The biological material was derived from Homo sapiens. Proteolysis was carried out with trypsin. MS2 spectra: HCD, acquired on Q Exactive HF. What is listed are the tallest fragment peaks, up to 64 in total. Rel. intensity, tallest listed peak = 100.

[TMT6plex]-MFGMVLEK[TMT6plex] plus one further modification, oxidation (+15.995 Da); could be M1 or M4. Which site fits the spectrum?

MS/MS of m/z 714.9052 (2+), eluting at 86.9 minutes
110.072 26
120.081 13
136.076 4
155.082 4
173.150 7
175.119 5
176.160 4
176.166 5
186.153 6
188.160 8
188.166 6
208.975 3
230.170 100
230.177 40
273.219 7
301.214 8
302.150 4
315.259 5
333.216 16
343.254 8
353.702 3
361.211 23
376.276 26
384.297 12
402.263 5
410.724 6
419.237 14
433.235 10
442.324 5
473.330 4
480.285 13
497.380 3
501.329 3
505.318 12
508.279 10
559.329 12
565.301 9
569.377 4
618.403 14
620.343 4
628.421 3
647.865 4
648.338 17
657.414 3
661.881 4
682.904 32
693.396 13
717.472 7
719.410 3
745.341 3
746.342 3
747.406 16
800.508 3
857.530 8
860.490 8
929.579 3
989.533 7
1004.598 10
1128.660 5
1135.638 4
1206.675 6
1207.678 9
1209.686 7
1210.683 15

A fit to b1 at 361.211, b2 at 508.279 and b3 at 565.301 is obtained with M4 and not with M1. The site is M4, that is, [TMT6plex]-MFGM[Oxidation]VLEK[TMT6plex].

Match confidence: 99%
Labelled peaks:
ion	m/z
intact tag	230.17
p-CH4SO++	682.90
y1	376.28
b1	361.21
b4-CH4SO	648.34
b5-CH4SO	747.41
a1	333.22
y3	618.40
a2	480.29
imm(F)	120.08
y2	505.32
y7-CH4SO	1004.60
b2	508.28
b3	565.30
y6-CH4SO	857.53
b6-CH4SO	860.49
y4	717.47
b7-CH4SO	989.53
y5-CH4SO	800.51